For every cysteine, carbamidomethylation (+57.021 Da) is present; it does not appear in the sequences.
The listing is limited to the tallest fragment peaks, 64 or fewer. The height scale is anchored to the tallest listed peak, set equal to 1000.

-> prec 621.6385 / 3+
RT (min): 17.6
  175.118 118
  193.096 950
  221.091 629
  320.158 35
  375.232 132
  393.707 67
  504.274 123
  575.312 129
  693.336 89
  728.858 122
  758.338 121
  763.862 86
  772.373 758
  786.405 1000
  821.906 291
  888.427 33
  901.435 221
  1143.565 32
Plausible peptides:
1. GYVSANQNKDPNAEISR, probability 99%
PTMs: none | Molecular formula: C77H123N25O29 | Theoretical neutral mass: 1861.8919 Da | Mass error: +1.0 ppm | Share of listed intensity explained: 97% | Cleavages seen: 11 of 16 | Residues the ladder does not order: G1-Y2, N6-Q7, N8-K9, P11-N12, I15-S16
Peak annotations:
  175.118 118 <y1>
  193.096 950 <a2>
  221.091 629 <b2>
  320.158 35 <b3>
  375.232 132 <y3>
  393.707 67 <y7 2+>
  504.274 123 <y4>
  575.312 129 <y5>
  693.336 89 <y12 2+>
  728.858 122 <y13 2+>
  758.338 121 <?>
  763.862 86 <y14-NH3 2+>
  772.373 758 <y14 2+>
  786.405 1000 <y7>
  821.906 291 <y15 2+>
  888.427 33 <?>
  901.435 221 <y8>
  1143.565 32 <y10>

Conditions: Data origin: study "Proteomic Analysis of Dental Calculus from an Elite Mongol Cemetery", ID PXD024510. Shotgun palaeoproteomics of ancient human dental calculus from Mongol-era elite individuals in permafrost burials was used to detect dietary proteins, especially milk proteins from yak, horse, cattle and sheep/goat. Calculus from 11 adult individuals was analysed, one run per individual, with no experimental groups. Sample conditions: organism: Homo sapiens; material: dental calculus (archaeological); extract: SP3 protein extraction, trypsin digest. The protease used was trypsin.